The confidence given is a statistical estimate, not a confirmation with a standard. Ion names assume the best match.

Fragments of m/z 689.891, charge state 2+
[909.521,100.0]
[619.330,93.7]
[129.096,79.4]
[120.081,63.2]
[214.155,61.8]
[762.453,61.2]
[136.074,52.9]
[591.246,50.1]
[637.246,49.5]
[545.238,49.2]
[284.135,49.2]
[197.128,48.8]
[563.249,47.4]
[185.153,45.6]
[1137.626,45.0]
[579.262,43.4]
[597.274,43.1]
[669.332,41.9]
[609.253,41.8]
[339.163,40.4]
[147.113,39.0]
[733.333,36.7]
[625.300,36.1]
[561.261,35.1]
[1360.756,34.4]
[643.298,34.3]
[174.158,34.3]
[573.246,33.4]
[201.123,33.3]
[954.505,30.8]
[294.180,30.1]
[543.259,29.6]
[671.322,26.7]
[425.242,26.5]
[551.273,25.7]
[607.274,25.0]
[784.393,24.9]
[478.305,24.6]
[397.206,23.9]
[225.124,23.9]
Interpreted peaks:
909.521 → y8+
120.081 → immonium F
214.155 → a2+
762.453 → y7+
1137.626 → y10+
339.163 → b3-H2O+
147.113 → y1+
954.505 → b9-H2O+
294.180 → y2+
784.393 → b7-H2O+
478.305 → y4+
225.124 → b2-NH3+
Likeliest peptide: QLDIFANVALFK
Estimated confidence: confident, 99%
Modified residues: none
Formula: C66H103N15O17
Calculated monoisotopic mass: 1377.7656 Da
Intensity explained: 32%
Bonds covered: 6 of 11
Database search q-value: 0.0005
Observed mass: 1377.767 Da
Residues whose order the peaks leave open: Q1-L2, D3-I4, A6-V8, A9-L10

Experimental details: For digestion, trypsin was used.